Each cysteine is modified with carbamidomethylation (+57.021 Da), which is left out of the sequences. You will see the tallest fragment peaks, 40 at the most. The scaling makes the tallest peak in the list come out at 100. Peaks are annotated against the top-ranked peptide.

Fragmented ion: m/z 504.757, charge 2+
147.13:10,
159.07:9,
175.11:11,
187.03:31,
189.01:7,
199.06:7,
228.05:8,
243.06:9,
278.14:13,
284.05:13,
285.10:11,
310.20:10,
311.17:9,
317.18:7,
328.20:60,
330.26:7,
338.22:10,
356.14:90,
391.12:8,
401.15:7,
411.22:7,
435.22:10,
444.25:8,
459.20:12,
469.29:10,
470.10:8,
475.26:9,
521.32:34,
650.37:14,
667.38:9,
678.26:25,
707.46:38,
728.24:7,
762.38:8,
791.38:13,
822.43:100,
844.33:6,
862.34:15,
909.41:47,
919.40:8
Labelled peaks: y1 +K = 147.13, y3 +AV = 317.18, y5 +GF = 521.32, y6 +E = 650.37, y7 +G = 707.46, y8 +D = 822.43, y9 +S = 909.41, b2 +VS = 187.03, b9 = 862.34, y2-H2O = 228.05, b3-H2O = 284.05, b9-H2O = 844.33, a2 = 159.07
Possible sequences: {"VSDGEGFAVK": "confident, 99%"}
Molecular formula: C44H69N11O16
Calculated monoisotopic mass: 1007.4924 Da
Explained intensity: 46%
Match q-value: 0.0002

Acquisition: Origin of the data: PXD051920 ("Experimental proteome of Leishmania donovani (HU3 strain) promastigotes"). The sample material stems from Leishmania donovani. Sample conditions: strain: HU3; material: promastigote cells; time: mid-logarithmic growth phase; medium: RPMI with 10% fetal bovine serum and hemin. Digestion protease: trypsin. Tandem mass spectra were obtained on LTQ Orbitrap Velos. Low-resolution MS/MS; allow 0.5 m/z on fragment masses.